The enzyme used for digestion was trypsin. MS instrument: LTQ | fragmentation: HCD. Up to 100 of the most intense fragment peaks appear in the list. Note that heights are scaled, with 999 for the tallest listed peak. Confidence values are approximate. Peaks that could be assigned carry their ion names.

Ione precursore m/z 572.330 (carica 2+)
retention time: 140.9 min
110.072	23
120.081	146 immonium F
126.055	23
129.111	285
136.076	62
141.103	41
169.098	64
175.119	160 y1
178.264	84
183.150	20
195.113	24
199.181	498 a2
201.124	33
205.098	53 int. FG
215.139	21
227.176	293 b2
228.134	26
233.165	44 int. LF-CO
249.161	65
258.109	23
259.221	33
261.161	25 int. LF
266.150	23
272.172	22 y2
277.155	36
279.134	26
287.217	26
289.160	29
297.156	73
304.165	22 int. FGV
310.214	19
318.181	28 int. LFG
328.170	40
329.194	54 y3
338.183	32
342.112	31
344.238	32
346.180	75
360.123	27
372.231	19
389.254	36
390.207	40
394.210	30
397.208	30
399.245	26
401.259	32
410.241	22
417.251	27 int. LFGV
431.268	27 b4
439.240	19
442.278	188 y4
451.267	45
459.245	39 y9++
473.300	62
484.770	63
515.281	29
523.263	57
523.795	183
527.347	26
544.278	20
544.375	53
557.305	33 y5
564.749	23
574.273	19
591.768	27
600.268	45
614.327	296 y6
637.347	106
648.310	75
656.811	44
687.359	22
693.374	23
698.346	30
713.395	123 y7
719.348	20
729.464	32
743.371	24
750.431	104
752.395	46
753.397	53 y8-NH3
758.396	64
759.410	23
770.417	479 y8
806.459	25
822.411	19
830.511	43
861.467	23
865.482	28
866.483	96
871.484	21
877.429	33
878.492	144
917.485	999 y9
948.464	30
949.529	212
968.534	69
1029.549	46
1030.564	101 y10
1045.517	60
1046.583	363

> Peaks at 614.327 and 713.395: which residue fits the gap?
The spacing comes out at 99.068. That corresponds to valine (V), residue mass 99.068.

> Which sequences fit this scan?
ILFGVGDLGPR (prob. 99%)

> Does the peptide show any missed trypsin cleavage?
Missed sites: 0.

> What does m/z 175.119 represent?
That's y1 at m/z 175.119, in other words the last residue (R), charge 1+.